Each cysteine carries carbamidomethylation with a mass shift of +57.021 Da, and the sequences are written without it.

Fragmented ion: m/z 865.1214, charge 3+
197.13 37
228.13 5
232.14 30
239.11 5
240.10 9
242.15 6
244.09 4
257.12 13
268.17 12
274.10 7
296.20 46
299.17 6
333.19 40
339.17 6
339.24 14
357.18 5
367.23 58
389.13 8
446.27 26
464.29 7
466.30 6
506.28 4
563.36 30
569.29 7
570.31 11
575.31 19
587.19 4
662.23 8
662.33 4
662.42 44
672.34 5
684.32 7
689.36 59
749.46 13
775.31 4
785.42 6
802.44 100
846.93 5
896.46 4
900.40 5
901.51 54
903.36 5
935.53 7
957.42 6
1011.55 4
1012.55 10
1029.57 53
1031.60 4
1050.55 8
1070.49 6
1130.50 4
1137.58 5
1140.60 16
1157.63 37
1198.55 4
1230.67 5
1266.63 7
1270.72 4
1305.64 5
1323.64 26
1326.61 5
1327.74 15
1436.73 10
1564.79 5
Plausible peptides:
1. PVVAPVVSGEDSEGLQQVLNELTGR | 0.99
PTMs: none; Calculated mass: 2592.3395 Da; Error: +1.1 ppm; Explained intensity: 89%; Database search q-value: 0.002; Species: Paracoccus denitrificans; Neutral mass: 2592.342 Da; Residues whose order the peaks leave open: P1-V2, G9-E10, G24-R25
Ions assigned: {"232.14": "y(2)", "333.19": "y(3)", "446.27": "y(4)", "575.31": "y(5)", "689.36": "y(6)", "802.44": "y(7)", "901.51": "y(8)", "1029.57": "y(9)", "1157.63": "y(10)", "1270.72": "y(11)", "1327.74": "y(12)", "197.13": "b(2)", "296.20": "b(3)", "367.23": "b(4)", "464.29": "b(5)", "563.36": "b(6)", "662.42": "b(7)", "749.46": "b(8)", "935.53": "b(10)", "1050.55": "b(11)", "1137.58": "b(12)", "1266.63": "b(13)", "1323.64": "b(14)", "1436.73": "b(15)", "1564.79": "b(16)", "672.34": "y(6)-NH3", "785.42": "y(7)-NH3", "1012.55": "y(9)-NH3", "506.28": "y(9)-H2O++", "1140.60": "y(10)-NH3", "570.31": "y(10)-H2O++", "1305.64": "b(14)-H2O", "339.24": "a(4)", "228.13": "internal QV", "242.15": "internal LQ", "244.09": "internal NE", "257.12": "internal QQ", "268.17": "internal VAP", "274.10": "internal SGE", "299.17": "internal GLQ", "339.17": "internal LNE-H2O", "357.18": "internal LNE", "389.13": "internal SGED", "569.29": "internal PVVSGE"}

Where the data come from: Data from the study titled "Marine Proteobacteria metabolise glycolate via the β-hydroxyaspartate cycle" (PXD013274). Source species: Paracoccus denitrificans PD1222. Protein digestion was performed with trypsin. The data come from Q Exactive.